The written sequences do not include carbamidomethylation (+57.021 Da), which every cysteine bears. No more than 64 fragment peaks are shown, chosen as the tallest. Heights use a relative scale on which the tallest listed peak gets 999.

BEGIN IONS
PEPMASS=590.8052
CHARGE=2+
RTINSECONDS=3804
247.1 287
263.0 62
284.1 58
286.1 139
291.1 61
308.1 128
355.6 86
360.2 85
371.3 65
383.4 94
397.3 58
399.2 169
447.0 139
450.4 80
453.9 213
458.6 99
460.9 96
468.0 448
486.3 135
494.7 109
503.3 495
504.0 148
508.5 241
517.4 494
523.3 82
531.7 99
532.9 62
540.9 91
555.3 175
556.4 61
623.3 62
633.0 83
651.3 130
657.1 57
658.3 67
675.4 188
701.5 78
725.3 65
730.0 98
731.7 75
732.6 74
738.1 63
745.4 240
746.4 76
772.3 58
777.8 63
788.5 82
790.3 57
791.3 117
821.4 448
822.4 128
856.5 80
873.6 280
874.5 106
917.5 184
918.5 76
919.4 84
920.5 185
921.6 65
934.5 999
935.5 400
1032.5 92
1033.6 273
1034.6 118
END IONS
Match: FCQSKGIIVE (prob. 0.99)
Molecular formula: C52H85N13O16S | Precursor error: +0.0 ppm | Matched intensity: 52% | Cleavages seen: 6 of 9 | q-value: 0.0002 | Protein: NAD/NADP-dependent indole-3-acetaldehyde reductase (SPAC19G12.09, O13848) | Location: 182-191 | Protein's organism: Schizosaccharomyces pombe | Order taken from the database: F1-C2, G6-I7, V9-E10
Peak identities: 247.1 = y2+, 360.2 = y3+, 658.3 = y6+, 745.4 = y7+, 873.6 = y8+, 308.1 = b2+, 523.3 = b4+, 651.3 = b5+, 821.4 = b7+, 934.5 = b8+, 468.0 = b8++, 856.5 = y8-NH3+, 291.1 = b2-NH3+, 917.5 = b8-NH3+, 623.3 = a5+, 517.4 = y9++ or b9++, 1033.6 = y9+ or b9+, 746.4 = y7+ 13C, 822.4 = b7+ 13C, 874.5 = y8+ 13C, 918.5 = b8-NH3+ 13C, 935.5 = b8+ 13C

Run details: Origin (species): Schizosaccharomyces pombe OY26. The sample: strain: oy26; material: whole cell lysate; extract: in-gel digest with GluC. Digestion was done with Glu-C. Mass spectrometer LTQ Orbitrap Elite, fragmentation CID. Low-resolution MS/MS; allow 0.5 m/z on fragment masses.